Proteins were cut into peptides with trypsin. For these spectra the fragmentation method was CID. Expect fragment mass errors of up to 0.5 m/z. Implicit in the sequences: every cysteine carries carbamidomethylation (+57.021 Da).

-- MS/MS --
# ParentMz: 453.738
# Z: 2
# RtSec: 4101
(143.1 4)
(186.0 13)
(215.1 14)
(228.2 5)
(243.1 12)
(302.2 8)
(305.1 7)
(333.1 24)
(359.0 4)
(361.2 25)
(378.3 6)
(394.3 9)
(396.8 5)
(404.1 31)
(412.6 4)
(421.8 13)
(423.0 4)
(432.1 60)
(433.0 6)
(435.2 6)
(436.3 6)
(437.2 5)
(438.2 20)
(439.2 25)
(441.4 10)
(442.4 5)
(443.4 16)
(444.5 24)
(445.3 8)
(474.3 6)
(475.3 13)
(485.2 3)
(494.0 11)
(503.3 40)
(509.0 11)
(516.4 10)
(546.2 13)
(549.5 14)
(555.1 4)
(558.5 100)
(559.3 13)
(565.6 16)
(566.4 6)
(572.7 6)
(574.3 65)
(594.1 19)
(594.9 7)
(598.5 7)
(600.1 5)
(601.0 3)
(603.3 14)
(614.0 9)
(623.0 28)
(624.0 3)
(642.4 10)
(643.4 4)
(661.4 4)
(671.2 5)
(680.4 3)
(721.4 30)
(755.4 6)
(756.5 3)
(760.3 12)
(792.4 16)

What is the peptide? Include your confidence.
{"[Carbamyl]-AAFAAADVK": "90%"}

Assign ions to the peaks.
b(2) 186.0, y(2)-H2O 228.2, a(3) 305.1, b(3) 333.1, y(3) 361.2, y(8)^2 396.8, b(4) 404.1, y(4) 432.1, y(4) 13C 433.0, b(5) 475.3, y(5)-H2O 485.2, y(5) 503.3, b(6) 546.2, y(6) 574.3, y(7) 721.4, b(8) 760.3, y(8) 792.4

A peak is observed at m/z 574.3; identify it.
m/z 574.3: y(6), the last 6 residues (AAADVK), charge 1+.

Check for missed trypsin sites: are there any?
No site was missed.